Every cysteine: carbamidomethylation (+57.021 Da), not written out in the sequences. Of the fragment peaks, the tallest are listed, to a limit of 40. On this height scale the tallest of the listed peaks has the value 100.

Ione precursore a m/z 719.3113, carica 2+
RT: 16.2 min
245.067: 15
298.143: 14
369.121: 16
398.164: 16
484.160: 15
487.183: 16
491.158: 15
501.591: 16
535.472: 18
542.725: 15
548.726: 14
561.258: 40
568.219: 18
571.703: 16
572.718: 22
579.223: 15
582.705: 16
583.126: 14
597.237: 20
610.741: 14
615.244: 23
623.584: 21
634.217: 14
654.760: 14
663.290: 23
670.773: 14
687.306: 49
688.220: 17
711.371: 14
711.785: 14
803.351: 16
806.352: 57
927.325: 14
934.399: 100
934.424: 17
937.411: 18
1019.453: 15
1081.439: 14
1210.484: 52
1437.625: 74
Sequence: LNEM[Oxidation]GANMEEQR
Posterior probability: 90%
Error: +3.9 ppm
Matched intensity: 40%
Bonds covered: 5 of 11
Residues whose order the peaks leave open: L1-N2, G5-A6, N7-M8, E9-R12
Peak annotations:
b4-17: 487.183
y4: 561.258
y10-17^2+: 597.237
b6-17: 615.244
precursor-64^2+: 687.306
y6: 806.352
y8: 934.399
y9: 1081.439
y10: 1210.484

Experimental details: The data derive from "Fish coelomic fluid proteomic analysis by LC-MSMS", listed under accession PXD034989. The peptides result from digestion with trypsin. Acquired on timsTOF Pro.